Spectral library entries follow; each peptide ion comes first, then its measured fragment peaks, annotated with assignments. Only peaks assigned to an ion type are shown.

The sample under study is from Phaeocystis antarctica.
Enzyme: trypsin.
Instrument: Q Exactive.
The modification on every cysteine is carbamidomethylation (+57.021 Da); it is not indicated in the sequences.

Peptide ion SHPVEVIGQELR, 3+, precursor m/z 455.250
101.071	15	Imm-Q
102.055	16	Imm-E
110.071	45	Imm-H
158.092	14	y1-NH3
175.119	83	y1
225.098	44	b2
288.202	72	y2
326.170	36	int PVE
417.245	15	y3
545.305	13	y4
550.261	45	b5
585.300	13	y5-NH3
602.324	100	y5
649.330	27	b6
715.412	13	y6
Match confidence: 99%